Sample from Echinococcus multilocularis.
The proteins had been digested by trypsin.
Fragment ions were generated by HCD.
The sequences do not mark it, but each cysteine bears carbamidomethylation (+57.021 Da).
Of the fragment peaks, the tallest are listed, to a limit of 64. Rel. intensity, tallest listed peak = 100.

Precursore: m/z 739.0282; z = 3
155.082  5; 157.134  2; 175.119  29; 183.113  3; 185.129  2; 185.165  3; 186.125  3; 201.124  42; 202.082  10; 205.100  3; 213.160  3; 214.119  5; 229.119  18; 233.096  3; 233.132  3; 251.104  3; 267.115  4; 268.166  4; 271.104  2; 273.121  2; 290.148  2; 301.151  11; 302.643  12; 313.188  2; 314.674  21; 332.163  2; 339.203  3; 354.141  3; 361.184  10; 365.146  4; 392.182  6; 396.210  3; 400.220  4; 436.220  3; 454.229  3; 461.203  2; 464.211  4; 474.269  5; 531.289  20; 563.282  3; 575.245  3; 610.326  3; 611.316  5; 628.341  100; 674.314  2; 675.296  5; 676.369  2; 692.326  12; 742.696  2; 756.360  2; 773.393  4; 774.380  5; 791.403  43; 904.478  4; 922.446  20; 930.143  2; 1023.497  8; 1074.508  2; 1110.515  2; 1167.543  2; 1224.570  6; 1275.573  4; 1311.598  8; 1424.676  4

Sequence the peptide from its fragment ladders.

Precursor m/z 739.0282, charge 3+, neutral mass 2214.063 Da.

y series from the C-terminal end, starting value H2O + H+ (19.018):
y1 175.119: +156.101 = R
y2 290.148: +115.029 = D
y3 361.184: +71.036 = A
y4 474.269: +113.085 = L/I
y5 531.289: +57.020 = G
y6 628.341: +97.052 = P
y8 922.446: +294.105 = possibly F + M(+15.99), or M + Y (order not shown)
y9 1023.497: +101.051 = T
y10 1110.515: +87.018 = S
y11 1167.543: +57.028 = G
y12 1224.570: +57.027 = G
y13 1311.598: +87.028 = S
From the final y ion to the full peptide (MH+): 903.47 = an open gap

b series, read from the N-terminus, beginning at a proton (1.007):
b2 229.119: +228.112 = possibly D + L/I, or E + V, or M + P (order not shown)
b3 392.182: +163.063 = Y
b? 692.326: +300.144 = an open gap
b? 791.403: +99.077 = V
b? 904.478: +113.075 = L/I
b? 1424.676: +520.198 = an open gap

Across the two ladders, b 1424.676 to the complement of y 922.446: 131.04 = M
Across the two ladders, b 1424.676 to the complement of y 628.341: 163.06 = Y

Result: [228.112 Da]Y[300.144 Da]VLSGGSTMYPGLADR, incomplete where a mass is shown. L = Leu or Ile.

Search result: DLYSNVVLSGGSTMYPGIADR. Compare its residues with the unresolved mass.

DL accounts for the 228.112 gap (calc. 228.111).
SNV accounts for the 300.144 gap (calc. 300.143).
Its calculated mass is 2214.063 Da, and the precursor gives 2214.063.

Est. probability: 0.99
Ions assigned:
mz,ion
155.082,internal PG
157.134,internal IA-CO
175.119,y1
185.129,internal IA
185.165,internal VL-CO
186.125,internal NV-CO
201.124,a2
202.082,internal SN
205.100,internal TM-CO
213.160,internal VL
214.119,internal NV
229.119,b2
233.096,internal TM
251.104,internal YS
268.166,internal PGI
273.121,y2-NH3
290.148,y2
301.151,internal SNV
313.188,internal NVV
314.674,y6++
339.203,internal PGIA
361.184,y3
365.146,internal YSN
392.182,b3
396.210,y7++
400.220,internal SNVV
454.229,internal PGIAD
461.203,b4-H2O
464.211,internal YSNV
474.269,y4
531.289,y5
575.245,b5-H2O
610.326,y6-H2O
611.316,y6-NH3
628.341,y6
674.314,b6-H2O
675.296,b6-NH3
692.326,b6
773.393,b7-H2O
791.403,b7
904.478,b8
922.446,y8
1023.497,y9
1110.515,y10
1167.543,y11
1224.570,y12
1311.598,y13
1424.676,b14